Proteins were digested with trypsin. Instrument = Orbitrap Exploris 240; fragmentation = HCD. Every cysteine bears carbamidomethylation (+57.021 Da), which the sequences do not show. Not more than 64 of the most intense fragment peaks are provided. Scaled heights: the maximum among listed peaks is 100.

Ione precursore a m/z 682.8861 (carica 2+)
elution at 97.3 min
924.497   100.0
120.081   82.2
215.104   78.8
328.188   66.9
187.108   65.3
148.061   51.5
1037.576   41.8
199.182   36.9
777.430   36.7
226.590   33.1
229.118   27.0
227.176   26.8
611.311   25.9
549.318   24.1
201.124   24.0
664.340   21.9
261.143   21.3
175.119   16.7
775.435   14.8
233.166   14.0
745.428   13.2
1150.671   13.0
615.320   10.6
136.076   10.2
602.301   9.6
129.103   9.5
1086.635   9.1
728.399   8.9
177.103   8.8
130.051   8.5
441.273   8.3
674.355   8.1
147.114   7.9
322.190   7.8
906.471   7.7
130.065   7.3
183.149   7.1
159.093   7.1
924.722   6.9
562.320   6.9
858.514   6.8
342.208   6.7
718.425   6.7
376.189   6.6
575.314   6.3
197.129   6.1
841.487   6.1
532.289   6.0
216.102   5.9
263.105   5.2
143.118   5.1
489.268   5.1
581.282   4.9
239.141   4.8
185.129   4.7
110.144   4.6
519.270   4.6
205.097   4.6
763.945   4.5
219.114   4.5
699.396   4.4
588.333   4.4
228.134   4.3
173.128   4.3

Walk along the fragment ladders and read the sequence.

At charge 2+, a precursor m/z of 682.8861 gives a neutral mass of 1363.758 Da.

y ions: C-terminus first, starting mass water plus a proton (19.018):
y1 175.119: +156.101 = R
y2 322.190: +147.071 = F
y4 549.318: +227.128 = a gap (could be A + R, or L/I + N, or Q + V, in either order)
y5 664.340: +115.022 = D
y6 777.430: +113.090 = L/I
y7 924.497: +147.067 = F
y8 1037.576: +113.079 = L/I
y9 1150.671: +113.095 = L/I
From the last y ion to the intact peptide (MH+): 214.09 = a gap (could be D + V, in either order)

From a start of one proton (1.007), the b ions read from the N-terminal end:
b2 215.104: +214.097 = a gap (could be D + V, in either order)
b3 328.188: +113.084 = L/I
b4 441.273: +113.085 = L/I
b5 588.333: +147.060 = F

Reading, N- to C-terminus: <214.097>LLFLD<227.128>FR (unresolved stretches are given as masses). Any L could be I.

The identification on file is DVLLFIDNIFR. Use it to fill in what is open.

214.097 = DV (calculated 214.095)
227.128 = NI (calculated 227.127)
Calculated mass 1363.750 Da; observed 1363.758 Da.

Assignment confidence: 0.99
Fragment assignments:
120.081	immonium F
175.119	y1
187.108	a2
199.182	internal-LL-CO
201.124	internal-ID-CO
215.104	b2
227.176	internal-LL
228.134	internal-NI
229.118	internal-ID
322.190	y2
328.188	b3
376.189	internal-FID
441.273	b4
532.289	y4-NH3
549.318	y4
588.333	b5
664.340	y5
777.430	y6
924.497	y7
1037.576	y8
1150.671	y9